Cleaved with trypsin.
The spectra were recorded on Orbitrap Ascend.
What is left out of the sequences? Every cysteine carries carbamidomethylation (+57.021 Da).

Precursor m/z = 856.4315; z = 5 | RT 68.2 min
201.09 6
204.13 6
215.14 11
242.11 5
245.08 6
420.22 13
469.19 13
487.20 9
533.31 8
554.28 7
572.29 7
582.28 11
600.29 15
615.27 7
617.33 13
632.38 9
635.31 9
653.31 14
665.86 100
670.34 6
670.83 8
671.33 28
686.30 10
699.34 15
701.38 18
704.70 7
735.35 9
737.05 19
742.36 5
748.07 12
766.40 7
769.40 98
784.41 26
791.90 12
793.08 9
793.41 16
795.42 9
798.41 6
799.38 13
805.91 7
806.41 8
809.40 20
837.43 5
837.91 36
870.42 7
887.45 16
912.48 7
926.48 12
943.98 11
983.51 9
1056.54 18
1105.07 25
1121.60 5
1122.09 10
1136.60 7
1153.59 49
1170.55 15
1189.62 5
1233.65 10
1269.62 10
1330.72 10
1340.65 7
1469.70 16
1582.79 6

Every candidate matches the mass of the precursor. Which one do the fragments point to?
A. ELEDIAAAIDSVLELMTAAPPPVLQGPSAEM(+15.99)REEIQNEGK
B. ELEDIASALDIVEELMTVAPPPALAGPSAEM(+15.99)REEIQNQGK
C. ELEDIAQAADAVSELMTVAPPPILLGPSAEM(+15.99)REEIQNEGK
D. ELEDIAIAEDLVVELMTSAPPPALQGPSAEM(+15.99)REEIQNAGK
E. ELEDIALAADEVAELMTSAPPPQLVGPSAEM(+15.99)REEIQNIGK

E, peptide ELEDIALAADEVAELMTSAPPPQLVGPSAEM(+15.99)REEIQNIGK.

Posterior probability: 0.99
Fragment matches: 201.09: internal AE, 204.13: y2, 215.14: a2, 242.11: internal GPS, 245.08: internal ED, 420.22: internal PPPQ, 469.19: b4-H2O, 487.20: b4, 533.31: internal PPPQL, 572.29: a5, 582.28: b5-H2O, 600.29: b5, 632.38: internal PPPQLV, 653.31: b6-H2O, 671.33: b6, 704.70: y19+++, 737.05: y20+++, 766.40: b7-H2O, 769.40: y21+++, 784.41: b7, 793.08: y22+++, 793.41: y22+++ 13C, 805.91: y15-CH4SO++, 806.41: y15-CH4SO++ 13C, 809.40: y14++, 837.43: b8-H2O, 837.91: y15++, 887.45: y16++, 912.48: y8-H2O, 926.48: b9, 943.98: y17++, 1056.54: y19++, 1105.07: y20++, 1121.60: y21-CH4SO++, 1122.09: y21-CH4SO++ 13C, 1153.59: y21++, 1170.55: b11, 1269.62: b12, 1340.65: b13, 1469.70: b14, 1582.79: b15